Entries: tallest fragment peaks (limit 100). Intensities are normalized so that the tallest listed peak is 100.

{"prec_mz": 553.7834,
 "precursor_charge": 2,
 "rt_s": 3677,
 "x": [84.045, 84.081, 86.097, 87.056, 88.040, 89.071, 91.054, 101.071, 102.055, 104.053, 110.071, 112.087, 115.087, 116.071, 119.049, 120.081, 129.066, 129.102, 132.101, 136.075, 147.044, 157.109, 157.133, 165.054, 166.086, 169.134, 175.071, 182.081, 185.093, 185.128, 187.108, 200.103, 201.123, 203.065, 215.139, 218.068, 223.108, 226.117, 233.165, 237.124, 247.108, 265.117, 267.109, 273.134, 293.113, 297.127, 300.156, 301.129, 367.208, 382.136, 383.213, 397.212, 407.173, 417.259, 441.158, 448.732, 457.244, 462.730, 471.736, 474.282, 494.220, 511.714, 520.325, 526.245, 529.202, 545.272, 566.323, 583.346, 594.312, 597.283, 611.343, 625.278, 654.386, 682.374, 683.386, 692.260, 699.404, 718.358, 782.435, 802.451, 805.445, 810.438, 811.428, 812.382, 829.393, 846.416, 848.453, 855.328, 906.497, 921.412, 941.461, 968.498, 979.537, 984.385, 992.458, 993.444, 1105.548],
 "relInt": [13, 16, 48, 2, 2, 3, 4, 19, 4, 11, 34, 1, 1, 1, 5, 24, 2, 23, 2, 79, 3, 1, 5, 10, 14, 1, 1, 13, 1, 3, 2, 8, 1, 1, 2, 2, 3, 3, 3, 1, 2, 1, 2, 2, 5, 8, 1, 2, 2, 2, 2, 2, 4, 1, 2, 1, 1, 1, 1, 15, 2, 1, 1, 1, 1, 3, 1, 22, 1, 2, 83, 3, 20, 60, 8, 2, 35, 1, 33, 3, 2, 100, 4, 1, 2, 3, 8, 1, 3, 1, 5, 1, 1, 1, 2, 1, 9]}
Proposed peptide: RFLGHAQMF 99%
Formula: C51H75N15O11S; Theoretical neutral mass: 1105.5491 Da; Organism: Homo sapiens
Assigned peaks:
84.05 immonium Q-NH3
86.10 immonium L/I
101.07 immonium Q
104.05 immonium M
110.07 immonium H
112.09 immonium R-NH3
120.08 immonium F
166.09 y(1)
200.10 int AQ
297.13 y(2)
397.21 b(7)-NH3 2+
407.17 y(3)-H2O
417.26 b(3)
462.73 b(8)-NH3 2+
474.28 b(4)
545.27 parent-NH3 2+
583.35 a(5)
594.31 b(5)-NH3
611.34 b(5)
654.39 a(6)
682.37 b(6)
810.44 b(7)
941.46 b(8)

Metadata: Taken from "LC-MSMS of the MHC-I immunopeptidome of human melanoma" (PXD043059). The sample analysed here came from Homo sapiens. Recorded for this sample: extract: MHC class I immunoprecipitated peptides. No protease digestion was performed before the peptides were measured. Measurements were performed with orbitrap as the instrument.